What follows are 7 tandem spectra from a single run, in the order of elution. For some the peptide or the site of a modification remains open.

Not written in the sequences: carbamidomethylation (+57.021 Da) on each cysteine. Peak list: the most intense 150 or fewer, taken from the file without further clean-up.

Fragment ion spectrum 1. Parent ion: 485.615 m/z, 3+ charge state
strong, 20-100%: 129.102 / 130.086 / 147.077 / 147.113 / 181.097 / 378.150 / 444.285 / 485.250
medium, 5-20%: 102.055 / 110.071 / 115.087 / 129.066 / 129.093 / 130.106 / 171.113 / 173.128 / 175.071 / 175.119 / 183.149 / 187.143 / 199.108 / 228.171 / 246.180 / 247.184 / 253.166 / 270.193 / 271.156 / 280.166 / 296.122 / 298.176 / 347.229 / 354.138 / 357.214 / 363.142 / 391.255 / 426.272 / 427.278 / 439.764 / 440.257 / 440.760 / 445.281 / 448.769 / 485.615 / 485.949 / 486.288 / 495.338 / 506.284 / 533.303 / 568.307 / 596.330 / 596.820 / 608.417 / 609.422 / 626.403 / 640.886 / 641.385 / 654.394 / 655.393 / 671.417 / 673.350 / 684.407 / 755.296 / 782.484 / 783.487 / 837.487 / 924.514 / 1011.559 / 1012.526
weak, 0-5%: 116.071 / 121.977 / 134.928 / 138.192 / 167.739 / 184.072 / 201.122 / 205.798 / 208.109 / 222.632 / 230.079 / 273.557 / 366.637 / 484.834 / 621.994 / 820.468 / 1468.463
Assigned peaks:
| m/z | ion |
|---|---|
| 147.113 | y1 +K |
| 246.180 | y2 +V |
| 347.229 | y3 +T |
| 444.285 | y4 +P |
| 673.350 | y6 +ND |
| 640.886 | y11++ |
| 684.407 | y12++ +S |
| 175.071 | b2 +SS |
| 222.632 | b4++ +LR |
| 271.156 | b5++ +P |
| 654.394 | b6 +L |
| 782.484 | b7 +K |
| 448.769 | b8++ +N |
| 1011.559 | b9 +D |
| 506.284 | b9++ |
| 129.102 | y1-H2O |
| 130.086 | y1-NH3 |
| 228.171 | y2-H2O |
| 426.272 | y4-H2O |
| 439.764 | b8-H2O++ |
| 440.257 | b8-NH3++ |
| 596.330 | b11-H2O++ |
| 596.820 | b11-NH3++ |
| 147.077 | a2 |
| 485.615 | parent+++ |
| 171.113 | int. PT-CO |
| 173.128 | int. SL-CO |
| 181.097 | int. PT-H2O |
| 199.108 | int. PT |
| 201.122 | int. SL |
| 230.079 | int. ND |
| 270.193 | int. LR |
| 280.166 | int. PTV-H2O |
| 298.176 | int. PTV |
| 495.338 | int. RPLK |
| 568.307 | int. PLKND |
| 130.106 | y1-H2O 13C |
| 247.184 | y2 13C |
| 440.760 | b8-NH3++ 13C |
| 485.949 | parent+++ 13C |
| 486.288 | parent+++ 13C2 |
| 641.385 | y11++ 13C |
| 655.393 | b6 13C |
| 783.487 | b7 13C |
Candidates, best first:
- SSLRPLKNDPTVK, 99%
PTMs: none | Chemical formula: C63H111N19O20 | Calculated monoisotopic mass: 1453.8253 Da | Bond coverage: 11 of 12 | Precursor neutral mass: 1453.823 Da

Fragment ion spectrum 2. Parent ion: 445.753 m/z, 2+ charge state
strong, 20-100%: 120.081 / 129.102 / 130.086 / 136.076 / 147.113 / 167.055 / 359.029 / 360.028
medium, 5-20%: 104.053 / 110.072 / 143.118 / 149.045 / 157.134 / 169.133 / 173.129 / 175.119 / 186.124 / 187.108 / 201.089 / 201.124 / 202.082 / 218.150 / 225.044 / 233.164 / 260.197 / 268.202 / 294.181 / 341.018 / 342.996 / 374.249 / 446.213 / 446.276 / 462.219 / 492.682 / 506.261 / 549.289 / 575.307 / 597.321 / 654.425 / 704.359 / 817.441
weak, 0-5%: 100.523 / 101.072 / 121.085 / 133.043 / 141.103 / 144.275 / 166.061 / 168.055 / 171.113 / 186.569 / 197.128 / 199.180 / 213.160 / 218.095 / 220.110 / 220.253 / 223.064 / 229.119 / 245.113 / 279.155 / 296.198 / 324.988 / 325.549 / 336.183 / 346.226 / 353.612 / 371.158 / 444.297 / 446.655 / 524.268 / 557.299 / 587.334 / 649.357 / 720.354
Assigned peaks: no ion series assigned
Candidates, best first: no peptide assigned
Precursor neutral mass: 889.491 Da

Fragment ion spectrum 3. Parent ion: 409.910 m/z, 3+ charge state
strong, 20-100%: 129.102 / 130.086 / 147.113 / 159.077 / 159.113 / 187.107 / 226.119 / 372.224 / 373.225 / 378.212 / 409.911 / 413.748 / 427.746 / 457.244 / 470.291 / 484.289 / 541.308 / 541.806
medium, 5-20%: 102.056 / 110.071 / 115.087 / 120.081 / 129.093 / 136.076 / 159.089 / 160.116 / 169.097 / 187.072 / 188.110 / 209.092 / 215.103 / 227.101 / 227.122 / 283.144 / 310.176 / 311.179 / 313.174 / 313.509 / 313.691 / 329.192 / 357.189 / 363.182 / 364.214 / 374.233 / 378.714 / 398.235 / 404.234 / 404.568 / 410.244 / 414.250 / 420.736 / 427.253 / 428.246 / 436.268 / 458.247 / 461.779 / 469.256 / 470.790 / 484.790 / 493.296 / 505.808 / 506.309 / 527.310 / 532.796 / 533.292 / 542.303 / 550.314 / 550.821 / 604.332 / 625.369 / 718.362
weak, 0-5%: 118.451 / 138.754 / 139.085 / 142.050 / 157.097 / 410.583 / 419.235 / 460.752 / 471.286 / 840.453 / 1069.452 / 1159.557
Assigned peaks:
| m/z | ion |
|---|---|
| 147.113 | y1 +K |
| 436.268 | y7++ |
| 357.189 | b3 +RAE |
| 313.691 | b5++ +LR |
| 378.212 | b6++ +E |
| 427.746 | b7++ +V |
| 484.289 | b8++ +L |
| 541.308 | b9++ +N |
| 129.102 | y1-H2O |
| 130.086 | y1-NH3 |
| 527.310 | y9-H2O++ |
| 419.235 | b7-NH3++ |
| 532.796 | b9-NH3++ |
| 329.192 | a3 |
| 404.234 | parent-NH3+++ |
| 409.911 | parent+++ |
| 102.056 | immonium E |
| 378.714 | b6++ 13C |
| 404.568 | parent-NH3+++ 13C |
| 410.244 | parent+++ 13C |
| 428.246 | b7++ 13C |
| 484.790 | b8++ 13C |
| 541.806 | b9++ 13C |
| 542.303 | b9++ 13C2 |
Candidates, best first:
- RAELREVLNK, 90%
PTMs: none | Chemical formula: C52H94N18O16 | Calculated monoisotopic mass: 1226.7095 Da | Bond coverage: 6 of 9 | Precursor neutral mass: 1226.708 Da

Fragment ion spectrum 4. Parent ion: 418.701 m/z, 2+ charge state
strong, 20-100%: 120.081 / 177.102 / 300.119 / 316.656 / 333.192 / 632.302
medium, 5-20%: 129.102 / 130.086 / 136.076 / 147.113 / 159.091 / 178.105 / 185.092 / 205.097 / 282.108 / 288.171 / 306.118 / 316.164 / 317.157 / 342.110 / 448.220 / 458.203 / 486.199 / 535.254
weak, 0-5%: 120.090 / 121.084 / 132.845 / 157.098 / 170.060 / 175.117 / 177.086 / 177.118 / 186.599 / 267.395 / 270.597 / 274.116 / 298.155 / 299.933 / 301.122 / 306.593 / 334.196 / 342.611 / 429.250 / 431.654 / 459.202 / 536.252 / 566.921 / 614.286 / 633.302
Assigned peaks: no ion series assigned
Candidates, best first: no reliable match
Precursor neutral mass: 835.387 Da

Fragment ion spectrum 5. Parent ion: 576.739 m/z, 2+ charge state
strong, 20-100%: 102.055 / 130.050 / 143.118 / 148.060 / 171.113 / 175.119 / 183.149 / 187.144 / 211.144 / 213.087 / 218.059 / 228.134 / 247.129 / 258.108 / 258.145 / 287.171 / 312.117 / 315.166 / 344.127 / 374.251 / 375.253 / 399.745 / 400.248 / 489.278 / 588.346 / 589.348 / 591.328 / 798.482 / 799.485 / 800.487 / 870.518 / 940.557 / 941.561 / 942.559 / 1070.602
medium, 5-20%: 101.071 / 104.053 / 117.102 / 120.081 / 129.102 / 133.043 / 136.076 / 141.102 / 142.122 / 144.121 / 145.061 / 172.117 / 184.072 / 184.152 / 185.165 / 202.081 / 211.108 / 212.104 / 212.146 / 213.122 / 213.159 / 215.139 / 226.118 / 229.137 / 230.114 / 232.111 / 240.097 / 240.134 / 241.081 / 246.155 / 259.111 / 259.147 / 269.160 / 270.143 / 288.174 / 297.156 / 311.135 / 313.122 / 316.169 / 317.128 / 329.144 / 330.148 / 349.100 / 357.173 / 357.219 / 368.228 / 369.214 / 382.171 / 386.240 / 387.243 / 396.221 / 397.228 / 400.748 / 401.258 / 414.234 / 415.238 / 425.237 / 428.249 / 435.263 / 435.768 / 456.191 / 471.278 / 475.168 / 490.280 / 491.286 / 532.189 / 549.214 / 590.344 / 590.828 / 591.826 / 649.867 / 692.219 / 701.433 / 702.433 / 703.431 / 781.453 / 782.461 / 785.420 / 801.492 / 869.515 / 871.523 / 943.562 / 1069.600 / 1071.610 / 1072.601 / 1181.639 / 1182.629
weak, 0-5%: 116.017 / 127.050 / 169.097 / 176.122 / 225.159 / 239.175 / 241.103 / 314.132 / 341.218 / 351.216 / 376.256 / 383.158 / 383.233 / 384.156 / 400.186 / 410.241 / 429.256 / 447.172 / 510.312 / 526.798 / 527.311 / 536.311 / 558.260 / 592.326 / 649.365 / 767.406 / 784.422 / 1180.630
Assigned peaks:
| m/z | ion |
|---|---|
| 148.060 | y1 +E |
| 247.129 | y2 +V |
| 215.139 | b2 +IT |
| 558.260 | b5 +PDM |
| 130.050 | y1-H2O |
| 187.144 | a2 |
| 102.055 | immonium E |
| 104.053 | immonium M |
| 133.043 | immonium C(cam) |
Candidates, best first:
- ITPDMMGCVE, 35%
Precursor neutral mass: 1151.463 Da
Probably co-isolated: IGSGLVQEAAPLVDKAR (3+), giving b2 171.113, y1 175.119, y2 246.155, b3 258.145, b4 315.166, y3 374.251, b5 428.249, y4 489.278, y5 588.346, y6 701.433, b8 784.422, y7 798.482, y8 869.515, y9 940.557, y10 1069.600

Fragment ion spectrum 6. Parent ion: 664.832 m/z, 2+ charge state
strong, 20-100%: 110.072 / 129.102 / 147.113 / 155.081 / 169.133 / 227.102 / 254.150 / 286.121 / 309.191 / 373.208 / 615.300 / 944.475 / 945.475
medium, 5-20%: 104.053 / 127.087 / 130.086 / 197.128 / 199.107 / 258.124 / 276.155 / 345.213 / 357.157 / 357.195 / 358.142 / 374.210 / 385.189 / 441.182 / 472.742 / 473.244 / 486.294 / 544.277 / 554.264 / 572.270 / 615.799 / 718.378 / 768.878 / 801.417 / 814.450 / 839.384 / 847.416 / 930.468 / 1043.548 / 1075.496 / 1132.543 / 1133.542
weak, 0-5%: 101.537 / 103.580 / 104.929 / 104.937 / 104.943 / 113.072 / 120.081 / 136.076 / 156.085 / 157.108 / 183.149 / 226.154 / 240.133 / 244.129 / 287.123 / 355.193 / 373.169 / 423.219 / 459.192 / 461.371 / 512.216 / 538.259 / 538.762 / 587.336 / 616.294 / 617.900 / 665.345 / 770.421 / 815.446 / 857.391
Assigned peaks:
| m/z | ion |
|---|---|
| 147.113 | y1 +K |
| 276.155 | y2 +E |
| 373.208 | y3 +P |
| 486.294 | y4 +L |
| 587.336 | y5 +T |
| 718.378 | y6 +M |
| 847.416 | y7 +E |
| 944.475 | y8 +P |
| 472.742 | y8++ |
| 1075.496 | y9 +M |
| 538.259 | y9++ |
| 1132.543 | y10 +G |
| 615.300 | y11++ +P |
| 197.128 | b2 +VP |
| 254.150 | b3 +G |
| 385.189 | b4 +M |
| 129.102 | y1-H2O |
| 130.086 | y1-NH3 |
| 355.193 | y3-H2O |
| 169.133 | a2 |
| 226.154 | a3 |
| 357.195 | a4 |
| 127.087 | int. PG-CO |
| 155.081 | int. PG |
| 199.107 | int. PE-CO |
| 227.102 | int. PE |
| 286.121 | int. PGM |
| 358.142 | int. MPE |
| 459.192 | int. PEMT |
| 512.216 | int. PGMPE |
| 572.270 | int. PEMTL |
| 104.053 | immonium M |
| 156.085 | int. PG 13C |
| 287.123 | int. PGM 13C |
| 374.210 | y3 13C |
| 473.244 | y8++ 13C |
| 538.762 | y9++ 13C |
| 615.799 | y11++ 13C |
| 945.475 | y8 13C |
| 1133.542 | y10 13C |
Candidates, best first:
- VPGMPEMTLPEK, 99%
PTMs: none | Chemical formula: C58H97N13O18S2 | Calculated monoisotopic mass: 1327.6516 Da | Bond coverage: 11 of 11 | Precursor neutral mass: 1327.649 Da
Probably co-isolated: RPIAFTDEIHPVCLPTK (3+), giving y3 345.213, y7 814.450, b8 930.468, b9 1043.548

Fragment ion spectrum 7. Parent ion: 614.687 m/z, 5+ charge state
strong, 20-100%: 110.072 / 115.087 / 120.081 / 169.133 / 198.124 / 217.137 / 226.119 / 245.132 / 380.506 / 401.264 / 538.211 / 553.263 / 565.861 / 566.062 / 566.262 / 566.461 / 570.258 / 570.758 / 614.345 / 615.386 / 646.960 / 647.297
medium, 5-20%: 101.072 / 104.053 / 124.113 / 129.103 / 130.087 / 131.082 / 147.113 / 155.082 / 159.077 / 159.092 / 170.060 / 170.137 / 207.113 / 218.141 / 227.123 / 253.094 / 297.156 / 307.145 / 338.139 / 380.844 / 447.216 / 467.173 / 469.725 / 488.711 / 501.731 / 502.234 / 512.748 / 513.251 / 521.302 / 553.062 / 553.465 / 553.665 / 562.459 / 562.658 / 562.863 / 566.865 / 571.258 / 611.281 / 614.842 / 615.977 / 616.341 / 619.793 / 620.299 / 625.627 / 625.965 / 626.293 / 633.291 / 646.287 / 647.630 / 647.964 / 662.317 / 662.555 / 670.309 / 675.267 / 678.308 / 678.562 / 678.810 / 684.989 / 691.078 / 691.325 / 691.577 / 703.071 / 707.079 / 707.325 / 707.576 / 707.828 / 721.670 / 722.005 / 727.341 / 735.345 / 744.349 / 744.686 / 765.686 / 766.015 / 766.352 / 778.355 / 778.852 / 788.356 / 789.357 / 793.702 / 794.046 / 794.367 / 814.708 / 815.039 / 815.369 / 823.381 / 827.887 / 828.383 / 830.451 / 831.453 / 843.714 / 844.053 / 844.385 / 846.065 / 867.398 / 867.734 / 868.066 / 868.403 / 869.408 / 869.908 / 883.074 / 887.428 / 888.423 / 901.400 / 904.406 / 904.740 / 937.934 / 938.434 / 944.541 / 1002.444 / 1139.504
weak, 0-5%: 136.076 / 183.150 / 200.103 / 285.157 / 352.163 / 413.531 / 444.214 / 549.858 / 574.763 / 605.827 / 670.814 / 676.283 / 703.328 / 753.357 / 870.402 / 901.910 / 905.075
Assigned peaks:
| m/z | ion |
|---|---|
| 147.113 | y1 +K |
| 307.145 | y2 +C |
| 467.173 | y3 +C |
| 538.211 | y4 +A |
| 675.267 | y5 +H |
| 338.139 | y5++ |
| 788.356 | y6 +L |
| 887.428 | y7 +V |
| 444.214 | y7++ |
| 1002.444 | y8 +D |
| 501.731 | y8++ |
| 1139.504 | y9 +H |
| 570.258 | y9++ |
| 380.506 | y9+++ |
| 619.793 | y10++ +V |
| 413.531 | y10+++ |
| 670.309 | y11++ +T |
| 447.216 | y11+++ |
| 778.355 | y13++ +SE |
| 827.887 | y14++ +V |
| 901.400 | y15++ +M(ox) |
| 646.960 | y16+++ +H |
| 727.341 | y18+++ +QL |
| 765.686 | y19+++ +D |
| 814.708 | y20+++ +F |
| 843.714 | y21+++ +S |
| 867.398 | y22+++ +A |
| 565.861 | y24^5 +PQ |
| 245.132 | b2 +IM |
| 129.103 | y1-H2O |
| 130.087 | y1-NH3 |
| 869.408 | y15-CH4SO++ |
| 217.137 | a2 |
| 611.281 | parent-NH3^5 |
| 297.156 | int. PQA |
| 352.163 | int. VHD |
| 646.287 | int. PQASFD |
| 101.072 | immonium Q |
| 104.053 | immonium M |
| 110.072 | immonium H |
| 120.081 | immonium F |
| 218.141 | a2 13C |
| 380.844 | y9+++ 13C |
| 502.234 | y8++ 13C |
| 566.062 | y24^5 13C |
| 566.262 | y24^5 13C2 |
| 566.461 | y24^5 13C3 |
| 570.758 | y9++ 13C |
| 571.258 | y9++ 13C2 |
| 620.299 | y10++ 13C |
| 647.297 | y16+++ 13C |
| 647.630 | y16+++ 13C2 |
| 647.964 | y16+++ 13C3 |
| 670.814 | y11++ 13C |
| 766.015 | y19+++ 13C |
| 766.352 | y19+++ 13C2 |
| 778.852 | y13++ 13C |
| 789.357 | y6 13C |
| 815.039 | y20+++ 13C |
| 815.369 | y20+++ 13C2 |
| 828.383 | y14++ 13C |
| 844.053 | y21+++ 13C |
| 844.385 | y21+++ 13C2 |
| 867.734 | y22+++ 13C |
| 868.066 | y22+++ 13C2 |
| 868.403 | y22+++ 13C3 |
| 869.908 | y15-CH4SO++ 13C |
| 888.423 | y7 13C |
| 901.910 | y15++ 13C |
Candidates, best first:
- IMPQASFDQLHM(ox)VSETVHDVLHACCK, 99%
PTMs: oxidation on M12 | Chemical formula: C130H205N37O41S4 | Calculated monoisotopic mass: 3068.3977 Da | Bond coverage: 21 of 25 | Precursor neutral mass: 3068.399 Da

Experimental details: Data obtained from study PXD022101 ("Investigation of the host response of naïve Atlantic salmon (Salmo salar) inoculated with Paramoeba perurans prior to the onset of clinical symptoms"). The sample was obtained from Salmo salar. Sample conditions: material: blood serum. Protease for the digest: trypsin. Mass spectrometer: Q Exactive. Fragmentation method: HCD.